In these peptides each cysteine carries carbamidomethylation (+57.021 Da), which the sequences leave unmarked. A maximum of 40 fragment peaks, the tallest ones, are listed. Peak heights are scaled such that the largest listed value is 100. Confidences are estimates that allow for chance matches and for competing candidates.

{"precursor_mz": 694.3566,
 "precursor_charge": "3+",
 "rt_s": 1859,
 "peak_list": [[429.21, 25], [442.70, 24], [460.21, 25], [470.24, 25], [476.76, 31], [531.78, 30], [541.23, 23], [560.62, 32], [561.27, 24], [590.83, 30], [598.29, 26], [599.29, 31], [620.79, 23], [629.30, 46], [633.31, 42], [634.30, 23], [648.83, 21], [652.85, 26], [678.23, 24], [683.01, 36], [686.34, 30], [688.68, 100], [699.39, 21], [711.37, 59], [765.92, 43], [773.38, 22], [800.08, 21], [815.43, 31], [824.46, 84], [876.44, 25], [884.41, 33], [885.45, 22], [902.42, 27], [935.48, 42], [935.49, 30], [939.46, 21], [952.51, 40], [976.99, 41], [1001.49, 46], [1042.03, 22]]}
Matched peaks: 429.21 is b4, 442.70 is b9-18^2, 470.24 is y4, 476.76 is y8^2, 531.78 is y9-18^2, 598.29 is y5, 620.79 is b12-17^2, 629.30 is b12^2, 686.34 is b7, 688.68 is p-17^3, 711.37 is y6, 773.38 is b8, 824.46 is y7, 884.41 is b9-18, 902.42 is b9, 935.49 is y8-17, 939.46 is b17^2, 952.51 is y8, 976.99 is y18^2, 1001.49 is b10
Sequence: KNADGSISEVQQLIQHEGK
Certainty: very high
Chemical formula: C87H145N27O32
Monoisotopic mass: 2080.0549 Da
Precursor error: -3.3 ppm
Bond coverage: 12 of 18
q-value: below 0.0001
Order taken from the database: N2-D4, G5-I7, H16-E17, G18-K19

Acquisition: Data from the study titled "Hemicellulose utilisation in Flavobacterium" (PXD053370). The specimen is from Flavobacterium sp. F52. Experimental condition: strain: DSM2064 (UW101); material: whole cells; medium: minimal A medium with xyloglucan. The peptides result from digestion with trypsin. MS used: Orbitrap Fusion.